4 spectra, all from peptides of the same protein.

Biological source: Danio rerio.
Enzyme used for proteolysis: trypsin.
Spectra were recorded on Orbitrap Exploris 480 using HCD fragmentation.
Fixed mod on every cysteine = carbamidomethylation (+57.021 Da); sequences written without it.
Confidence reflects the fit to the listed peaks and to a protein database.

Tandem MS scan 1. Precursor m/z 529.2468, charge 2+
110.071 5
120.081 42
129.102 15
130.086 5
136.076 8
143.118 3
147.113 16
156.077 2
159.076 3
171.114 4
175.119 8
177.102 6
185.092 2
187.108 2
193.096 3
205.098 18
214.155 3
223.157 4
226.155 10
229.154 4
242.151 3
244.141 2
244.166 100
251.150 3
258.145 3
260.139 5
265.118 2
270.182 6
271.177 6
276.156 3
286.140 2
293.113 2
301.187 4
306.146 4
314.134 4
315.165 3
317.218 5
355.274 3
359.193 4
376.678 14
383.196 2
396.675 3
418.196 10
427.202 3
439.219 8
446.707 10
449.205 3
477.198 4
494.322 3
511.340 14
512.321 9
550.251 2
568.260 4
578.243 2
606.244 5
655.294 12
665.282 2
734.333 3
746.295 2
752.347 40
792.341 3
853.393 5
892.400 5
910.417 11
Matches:
1. FGTPSEYEK, 0.99
Marked peaks: 120.081 (Imm-F), 129.102 (y1-H2O), 130.086 (y1-NH3), 136.076 (Imm-Y), 147.113 (y1), 159.076 (int GT), 177.102 (a2), 185.092 (int PS), 205.098 (b2), 258.145 (y2-H2O), 265.118 (int EY-CO), 276.156 (y2), 286.140 (int TPS), 293.113 (int EY), 306.146 (b3), 314.134 (int PSE), 376.678 (y6++), 418.196 (y7-H2O++), 427.202 (y7++), 439.219 (y3), 446.707 (y8-H2O++), 477.198 (int PSEY), 550.251 (y4-H2O), 568.260 (y4), 606.244 (int PSEYE), 655.294 (y5), 734.333 (y6-H2O), 752.347 (y6), 853.393 (y7), 892.400 (y8-H2O), 910.417 (y8)

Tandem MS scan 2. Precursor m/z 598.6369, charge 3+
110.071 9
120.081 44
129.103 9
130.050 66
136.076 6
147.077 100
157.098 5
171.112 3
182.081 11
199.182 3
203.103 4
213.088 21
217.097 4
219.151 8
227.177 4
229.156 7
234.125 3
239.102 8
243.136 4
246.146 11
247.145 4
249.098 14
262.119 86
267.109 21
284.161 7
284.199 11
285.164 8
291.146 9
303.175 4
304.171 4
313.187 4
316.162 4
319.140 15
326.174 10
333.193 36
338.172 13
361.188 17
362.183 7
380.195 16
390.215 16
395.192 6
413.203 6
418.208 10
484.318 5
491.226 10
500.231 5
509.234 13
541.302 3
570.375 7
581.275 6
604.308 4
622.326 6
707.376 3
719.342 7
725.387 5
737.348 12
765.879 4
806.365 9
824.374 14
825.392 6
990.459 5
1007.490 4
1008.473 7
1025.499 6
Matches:
1. EHLELDSPSKPDLSVQ, 0.99
Marked peaks: 110.071 (Imm-H), 130.050 (y1-NH3), 147.077 (y1), 213.088 (int PD), 243.136 (int LE), 246.146 (y2), 249.098 (b2-H2O), 267.109 (b2), 313.187 (int PSK), 326.174 (int PDL), 362.183 (b3-H2O), 380.195 (b3), 413.203 (int LDSP), 491.226 (b4-H2O), 509.234 (b4), 604.308 (b5-H2O), 622.326 (b5), 719.342 (b6-H2O), 737.348 (b6), 765.879 (b14-H2O++), 806.365 (b7-H2O), 824.374 (b7), 990.459 (b9-H2O), 1008.473 (b9)

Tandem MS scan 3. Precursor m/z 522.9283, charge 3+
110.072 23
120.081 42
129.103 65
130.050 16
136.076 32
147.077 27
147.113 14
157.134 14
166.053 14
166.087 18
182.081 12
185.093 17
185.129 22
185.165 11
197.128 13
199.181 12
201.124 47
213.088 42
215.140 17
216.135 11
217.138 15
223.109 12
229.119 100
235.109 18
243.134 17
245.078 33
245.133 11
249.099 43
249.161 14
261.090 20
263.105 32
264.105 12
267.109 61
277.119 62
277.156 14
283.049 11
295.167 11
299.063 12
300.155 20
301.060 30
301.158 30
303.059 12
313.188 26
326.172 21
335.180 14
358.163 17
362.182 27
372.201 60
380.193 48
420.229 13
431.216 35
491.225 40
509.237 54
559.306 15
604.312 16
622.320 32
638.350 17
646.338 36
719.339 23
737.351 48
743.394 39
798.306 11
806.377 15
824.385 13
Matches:
1. EHLELDSPSKPDLS, 0.99
Marked peaks: 110.072 (Imm-H), 185.093 (int SP), 201.124 (y2-H2O), 213.088 (int PD), 215.140 (int LE-CO), 216.135 (int SK), 229.119 (int LD), 243.134 (int LE), 249.099 (b2-H2O), 267.109 (b2), 313.188 (int PSK), 326.172 (int PDL), 358.163 (int ELD), 362.182 (b3-H2O), 372.201 (y7++), 380.193 (b3), 431.216 (y4), 491.225 (b4-H2O), 509.237 (b4), 559.306 (y5), 604.312 (b5-H2O), 622.320 (b5), 638.350 (int PSKPDL), 646.338 (y6), 719.339 (b6-H2O), 737.351 (b6), 743.394 (y7), 806.377 (b7-H2O), 824.385 (b7)

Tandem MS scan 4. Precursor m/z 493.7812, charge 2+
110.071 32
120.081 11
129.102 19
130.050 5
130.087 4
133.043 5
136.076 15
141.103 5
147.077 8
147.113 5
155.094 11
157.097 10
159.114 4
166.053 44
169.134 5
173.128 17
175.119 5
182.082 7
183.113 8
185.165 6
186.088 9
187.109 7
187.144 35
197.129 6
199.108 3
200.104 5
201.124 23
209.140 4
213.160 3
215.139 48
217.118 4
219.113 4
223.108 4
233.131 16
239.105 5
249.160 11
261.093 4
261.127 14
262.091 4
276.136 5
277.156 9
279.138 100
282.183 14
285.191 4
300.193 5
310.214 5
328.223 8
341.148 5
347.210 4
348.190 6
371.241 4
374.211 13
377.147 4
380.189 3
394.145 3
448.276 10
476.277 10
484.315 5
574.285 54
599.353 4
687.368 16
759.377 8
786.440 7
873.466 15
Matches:
1. ISVLPENSK, 0.99
Marked peaks: 129.102 (y1-H2O), 130.087 (y1-NH3), 147.113 (y1), 173.128 (a2), 183.113 (b2-H2O), 201.124 (b2), 217.118 (y2-NH3), 282.183 (b3-H2O), 300.193 (b3), 310.214 (int VLP), 341.148 (int PEN), 348.190 (y3), 574.285 (y5), 687.368 (y6), 786.440 (y7), 873.466 (y8)

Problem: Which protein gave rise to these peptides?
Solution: Xaa-Pro aminopeptidase 1 (xpnpep1, A0A286Y8E9).

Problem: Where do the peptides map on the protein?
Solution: ISVLPENSK (113-121), EHLELDSPSKPDLS (254-267), EHLELDSPSKPDLSVQ (254-269), FGTPSEYEK (438-446).

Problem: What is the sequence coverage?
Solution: Sequence coverage: 34/625 residues, 5%.